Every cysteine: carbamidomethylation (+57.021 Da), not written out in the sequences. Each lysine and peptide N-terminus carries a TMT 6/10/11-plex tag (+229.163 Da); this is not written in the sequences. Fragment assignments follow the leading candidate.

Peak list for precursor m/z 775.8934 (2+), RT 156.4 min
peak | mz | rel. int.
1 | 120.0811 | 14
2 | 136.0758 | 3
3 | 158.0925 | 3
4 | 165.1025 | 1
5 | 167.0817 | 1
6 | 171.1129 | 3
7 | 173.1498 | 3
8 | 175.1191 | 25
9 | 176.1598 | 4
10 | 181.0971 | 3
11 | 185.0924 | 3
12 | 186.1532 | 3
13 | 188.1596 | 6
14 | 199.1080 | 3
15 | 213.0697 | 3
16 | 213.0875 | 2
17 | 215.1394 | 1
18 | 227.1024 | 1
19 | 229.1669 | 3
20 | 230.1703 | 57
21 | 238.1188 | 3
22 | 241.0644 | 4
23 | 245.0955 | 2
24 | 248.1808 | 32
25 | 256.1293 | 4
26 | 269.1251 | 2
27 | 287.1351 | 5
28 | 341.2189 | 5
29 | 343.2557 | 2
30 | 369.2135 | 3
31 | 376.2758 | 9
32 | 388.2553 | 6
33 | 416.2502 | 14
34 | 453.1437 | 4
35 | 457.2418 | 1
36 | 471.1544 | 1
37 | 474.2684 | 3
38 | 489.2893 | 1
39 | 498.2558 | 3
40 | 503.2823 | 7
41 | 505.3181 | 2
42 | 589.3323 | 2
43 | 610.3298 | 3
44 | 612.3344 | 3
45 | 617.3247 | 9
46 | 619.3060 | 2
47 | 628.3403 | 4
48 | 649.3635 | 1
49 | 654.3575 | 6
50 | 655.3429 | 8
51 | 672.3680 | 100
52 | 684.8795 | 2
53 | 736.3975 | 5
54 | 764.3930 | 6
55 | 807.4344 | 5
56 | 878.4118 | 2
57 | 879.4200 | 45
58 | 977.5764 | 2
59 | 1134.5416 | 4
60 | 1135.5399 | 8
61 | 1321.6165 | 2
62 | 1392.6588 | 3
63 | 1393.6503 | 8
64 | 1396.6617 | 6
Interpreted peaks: 175.1191 (y1); 474.2684 (y4); 672.3680 (y6); 1135.5399 (y10); 416.2502 (b1); 503.2823 (b2); 617.3247 (b3); 764.3930 (b4); 879.4200 (b5); 1134.5416 (b8); 158.0925 (y1-NH3); 287.1351 (y2-NH3); 457.2418 (y4-NH3); 654.3575 (y6-H2O); 655.3429 (y6-NH3); 388.2553 (a1); 589.3323 (a3); 736.3975 (a4); 171.1129 (GL internal); 181.0971 (PT-H2O internal); 185.0924 (DP-CO internal); 199.1080 (PT internal); 213.0875 (DP internal); 238.1188 (PTG-H2O internal); 256.1293 (PTG internal); 369.2135 (PTGL internal); 498.2558 (PTGLE internal); 120.0811 (immonium F); 230.1703 (intact tag)
Best match: WSNFDPTGLER (prob. 99%)
Mods: only the fixed ones | Chemical formula: C67[13C]4H104N17[15N]O21 | Calculated monoisotopic mass: 1549.7728 Da

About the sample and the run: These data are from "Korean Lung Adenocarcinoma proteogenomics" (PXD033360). Species of origin: Homo sapiens. Recorded for this sample: material: lung tissue; clinical group: never-smoker lung adenocarcinoma without EGFR or ALK alteration; extract: tryptic peptides, high-pH reversed-phase fraction, global proteome; fraction: 20. The protease used was trypsin. Acquired on Q Exactive with HCD.